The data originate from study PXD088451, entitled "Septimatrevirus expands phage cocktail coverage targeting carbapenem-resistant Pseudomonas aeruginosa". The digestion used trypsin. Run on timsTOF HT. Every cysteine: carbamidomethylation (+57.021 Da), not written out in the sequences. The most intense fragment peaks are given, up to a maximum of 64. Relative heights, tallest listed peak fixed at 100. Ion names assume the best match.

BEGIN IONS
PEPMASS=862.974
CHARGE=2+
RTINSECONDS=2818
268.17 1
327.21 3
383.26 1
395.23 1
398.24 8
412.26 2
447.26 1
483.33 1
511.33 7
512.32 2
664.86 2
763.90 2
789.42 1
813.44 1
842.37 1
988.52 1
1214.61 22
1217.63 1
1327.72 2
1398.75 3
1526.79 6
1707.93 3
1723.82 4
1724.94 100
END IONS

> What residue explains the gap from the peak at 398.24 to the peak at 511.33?
The spacing comes out at 113.09. That corresponds to leucine or isoleucine (L/I), residue mass 113.08.

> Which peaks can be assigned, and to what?
b3 327.21
b4 398.24
int(VQAL) 412.26
y4 447.26
a5 483.33
b5 511.33
y14^2+ 763.90
y7 789.42
y15^2+ 813.44
y9 988.52
y11 1214.61
y12 1327.72
y13 1398.75
y14 1526.79
prec 1724.94

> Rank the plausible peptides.
VVQALPEAQLNDSGKR
Confidence: 99%
Close rivals: none close